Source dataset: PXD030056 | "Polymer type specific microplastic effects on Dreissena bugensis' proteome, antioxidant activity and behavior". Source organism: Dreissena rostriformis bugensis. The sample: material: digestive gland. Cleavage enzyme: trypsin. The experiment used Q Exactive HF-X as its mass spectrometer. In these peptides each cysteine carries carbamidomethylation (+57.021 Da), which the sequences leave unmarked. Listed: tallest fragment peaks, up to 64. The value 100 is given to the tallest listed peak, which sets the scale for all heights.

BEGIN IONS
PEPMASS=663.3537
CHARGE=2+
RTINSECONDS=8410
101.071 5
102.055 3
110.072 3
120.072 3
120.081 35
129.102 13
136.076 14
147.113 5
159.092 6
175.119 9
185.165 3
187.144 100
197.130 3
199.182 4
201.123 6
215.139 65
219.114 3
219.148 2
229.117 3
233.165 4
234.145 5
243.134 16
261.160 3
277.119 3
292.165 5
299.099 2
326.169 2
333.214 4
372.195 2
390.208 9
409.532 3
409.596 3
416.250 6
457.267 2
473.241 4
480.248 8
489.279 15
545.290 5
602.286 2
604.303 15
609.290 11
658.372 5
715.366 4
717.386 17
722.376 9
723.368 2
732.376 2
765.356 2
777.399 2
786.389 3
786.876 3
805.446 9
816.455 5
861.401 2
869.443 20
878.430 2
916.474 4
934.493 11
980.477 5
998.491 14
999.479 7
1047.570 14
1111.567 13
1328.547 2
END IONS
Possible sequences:
* TIIEFIEM(ox)VSK (0.99)
Mods: oxidation on M8 | Mass error: -1.5 ppm | Intensity explained: 68% | Protein match: Cytosol aminopeptidase (DPMN_167154, A0A9D4IYI9) | Stretches of unproven order: T1-I2
Marked peaks: y1 (147.11), y2 (234.15), y3 (333.21), y4 (480.25), y5 (609.29), y6 (722.38), y7 (869.44), y8 (998.49), y9 (1111.57), b2 (215.14), b4 (457.27), y1-18 (129.10), y4-64 (416.25), y5-64 (545.29), y6-64 (658.37), y7-64 (805.45), y8-64 (934.49), y8-18 (980.48), y9-64 (1047.57), b2-18 (197.13), a2 (187.14), int. FI-28 (233.17), int. IE (243.13), int. FI (261.16), int. EF (277.12), immonium E (102.06), immonium F (120.08)